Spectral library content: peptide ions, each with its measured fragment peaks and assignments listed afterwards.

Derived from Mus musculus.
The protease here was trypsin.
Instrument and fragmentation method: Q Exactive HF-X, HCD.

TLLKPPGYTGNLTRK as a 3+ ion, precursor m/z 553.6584
120.081 (29)
129.102 (76) y1-H2O
130.086 (26) y1-NH3
136.076 (49) Y immonium
175.120 (57)
187.144 (89) a2
215.139 (32) b2
242.187 (11)
251.102 (14)
258.145 (15)
260.106 (12)
275.172 (9)
303.214 (5) y2
312.167 (13)
331.220 (6)
368.217 (14)
395.234 (8) y7^2+
397.245 (11)
411.704 (11)
420.209 (9)
438.236 (10)
457.733 (11)
496.768 (18)
555.328 (100)
602.327 (91) y11^2+
655.335 (13)
666.376 (8) y12^2+
688.412 (17) y6
725.348 (10)
759.466 (7)
769.330 (12)
789.461 (11) y7
790.464 (13)
822.399 (26)
839.406 (6)
845.485 (13)
846.487 (33)
909.428 (3)
914.460 (4)
919.522 (9)
920.508 (4)
952.457 (6)
957.504 (4)
1009.536 (3) y9
1011.537 (2)
1063.482 (2)
1106.595 (6) y10
1187.619 (2)
1203.649 (5) y11
Certainty: 99%

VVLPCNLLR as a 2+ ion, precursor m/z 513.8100
72.081 (52) V immonium
74.061 (5)
84.045 (11)
84.081 (12)
86.097 (100) L/I immonium
104.053 (22)
120.081 (22)
129.102 (22)
171.149 (49) a2
185.165 (20) internal-VL-CO
199.144 (58) b2
201.124 (9)
213.160 (7) internal-VL
217.083 (8)
217.137 (35)
245.132 (10)
275.208 (11)
312.229 (3) b3
316.151 (4)
358.200 (25) y6^2+
373.219 (7)
390.237 (3)
414.742 (5) y7^2+
428.198 (2) internal-LPCN
444.258 (7)
459.214 (3)
496.247 (2)
557.342 (8)
572.290 (3)
573.299 (6)
574.365 (5)
618.339 (7) y5
647.849 (2)
653.354 (3)
654.346 (2)
698.369 (2) y6-NH3
715.392 (54) y6
717.389 (3)
727.396 (1)
737.420 (6)
820.502 (1)
828.476 (18) y7
866.464 (4)
919.562 (2)
927.544 (2) y8
979.546 (2)
Certainty: 95%

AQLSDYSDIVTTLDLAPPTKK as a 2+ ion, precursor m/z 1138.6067
169.134 (4)
175.119 (7)
183.076 (8) b2-NH3
183.150 (4)
200.103 (38) b2
242.149 (6) internal-QL
257.141 (6)
268.108 (7)
285.134 (27)
312.156 (7)
313.187 (10) b3
316.150 (4) internal-LSD
400.221 (4) b4
424.255 (15) internal-PPTK
442.266 (6)
473.310 (5) y4
497.235 (4) b5-H2O
515.247 (5) b5
552.359 (5) y5-H2O
570.361 (100) y5
586.332 (7)
641.400 (13) y6
660.297 (4) b6-H2O
678.305 (5) b6
681.268 (8)
714.386 (5)
747.406 (6)
754.484 (9) y7
787.475 (5)
796.404 (9)
810.916 (4)
862.400 (4)
869.518 (10) y8
880.359 (8) b8
938.032 (4)
975.464 (4)
982.589 (7) y9
993.460 (6) b9
995.540 (4)
1025.549 (6)
1026.525 (4)
1053.556 (4)
1083.655 (10) y10
1084.597 (5)
1092.528 (6) b10
1145.613 (9)
1184.687 (29) y11
1218.597 (6)
1283.759 (28) y12
1309.667 (7)
1327.700 (6)
1331.659 (5)
1396.846 (9) y13
1401.144 (5)
1488.672 (7)
1511.872 (10) y14
1564.789 (7)
1591.794 (22)
1598.902 (20) y15
1692.836 (6)
1761.949 (7) y16
1876.970 (4) y17
1964.022 (9) y18
1964.998 (8)
Certainty: 99%